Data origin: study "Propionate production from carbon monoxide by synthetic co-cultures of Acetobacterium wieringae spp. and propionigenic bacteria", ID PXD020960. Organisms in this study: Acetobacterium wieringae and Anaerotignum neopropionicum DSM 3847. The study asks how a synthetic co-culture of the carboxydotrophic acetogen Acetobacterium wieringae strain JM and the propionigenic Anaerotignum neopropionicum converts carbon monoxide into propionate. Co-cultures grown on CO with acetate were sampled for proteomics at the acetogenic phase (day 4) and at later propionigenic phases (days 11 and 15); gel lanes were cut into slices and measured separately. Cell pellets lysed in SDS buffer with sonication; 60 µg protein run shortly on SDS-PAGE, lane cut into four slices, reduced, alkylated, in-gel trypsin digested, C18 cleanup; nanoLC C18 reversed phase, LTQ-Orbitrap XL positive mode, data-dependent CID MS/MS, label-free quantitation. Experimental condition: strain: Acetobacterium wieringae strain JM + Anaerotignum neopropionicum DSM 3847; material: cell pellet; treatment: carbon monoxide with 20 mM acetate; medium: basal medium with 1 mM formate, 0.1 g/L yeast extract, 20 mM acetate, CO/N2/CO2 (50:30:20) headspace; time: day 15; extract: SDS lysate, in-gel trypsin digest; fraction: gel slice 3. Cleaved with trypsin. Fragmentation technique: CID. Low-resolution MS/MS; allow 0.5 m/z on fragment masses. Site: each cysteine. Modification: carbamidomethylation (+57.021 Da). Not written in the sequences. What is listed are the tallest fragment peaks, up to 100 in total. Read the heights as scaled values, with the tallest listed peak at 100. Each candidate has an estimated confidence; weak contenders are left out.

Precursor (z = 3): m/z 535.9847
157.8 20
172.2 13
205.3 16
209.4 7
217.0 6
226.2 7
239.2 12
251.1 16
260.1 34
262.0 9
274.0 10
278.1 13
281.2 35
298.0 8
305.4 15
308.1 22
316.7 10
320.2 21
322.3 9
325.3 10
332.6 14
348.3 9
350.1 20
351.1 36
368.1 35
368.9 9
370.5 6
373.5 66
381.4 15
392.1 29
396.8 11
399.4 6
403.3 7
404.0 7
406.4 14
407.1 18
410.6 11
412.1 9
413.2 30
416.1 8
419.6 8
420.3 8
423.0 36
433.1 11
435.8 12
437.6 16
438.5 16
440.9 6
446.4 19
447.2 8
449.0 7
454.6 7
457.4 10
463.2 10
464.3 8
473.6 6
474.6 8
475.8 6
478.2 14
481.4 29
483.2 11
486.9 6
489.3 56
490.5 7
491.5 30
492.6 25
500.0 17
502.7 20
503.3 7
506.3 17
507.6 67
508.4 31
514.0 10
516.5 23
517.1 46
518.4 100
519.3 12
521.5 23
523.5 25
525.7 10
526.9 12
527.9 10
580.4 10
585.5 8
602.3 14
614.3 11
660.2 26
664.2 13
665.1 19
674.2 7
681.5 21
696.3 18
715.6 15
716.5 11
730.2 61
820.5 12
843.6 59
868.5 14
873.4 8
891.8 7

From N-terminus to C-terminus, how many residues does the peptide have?
Number of residues: 15.

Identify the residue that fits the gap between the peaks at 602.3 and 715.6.
Gap: 113.3 | Match: leucine or isoleucine (L/I) | Residue mass: 113.1

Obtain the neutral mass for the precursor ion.
From (m/z − 1.00728) × 3 we get 1604.932 Da.

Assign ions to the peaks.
[(260.1, "y2 +IK"), (373.5, "y3 +L"), (602.3, "y5 +DN"), (715.6, "y6 +I"), (843.6, "y8 +GA"), (521.5, "y10^2 +VV"), (696.3, "y13^2 +HVI"), (820.5, "b8"), (446.4, "b9^2 +A"), (674.2, "b13^2"), (325.3, "a3")]

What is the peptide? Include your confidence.
TNHVIVVGAIDNLIK
Match probability: 99%

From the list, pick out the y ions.
y2, y3, y5, y6, y8, y10 and y13.